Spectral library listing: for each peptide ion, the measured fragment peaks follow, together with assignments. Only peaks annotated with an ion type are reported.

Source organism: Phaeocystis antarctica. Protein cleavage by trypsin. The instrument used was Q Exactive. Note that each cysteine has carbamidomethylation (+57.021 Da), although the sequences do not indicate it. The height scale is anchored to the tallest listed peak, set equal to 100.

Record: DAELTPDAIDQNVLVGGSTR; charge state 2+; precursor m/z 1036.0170
BEGIN PEAKS
159.076[8] [a2]
175.119[2] [y1]
187.072[23] [b2]
201.087[8] [int AE]
213.087[5] [int PD]
215.139[9] [int LT]
243.133[3] [int EL]
276.165[3] [y2]
284.123[9] [int PDA]
288.119[3] [a3]
314.169[3] [int AEL]
316.113[52] [b3]
397.208[4] [int PDAI]
429.199[12] [b4]
477.241[43] [y5]
512.236[14] [b5-18]
530.243[13] [b5]
576.309[21] [y6]
689.393[24] [y7]
771.391[4] [y15^2]
902.499[8] [y9]
1030.564[23] [y10]
1145.591[32] [y11]
1258.681[14] [y12]
1329.717[18] [y13]
1444.719[5] [y14]
1541.793[100] [y15]
1642.849[18] [y16]
END PEAKS
ID confidence: 0.99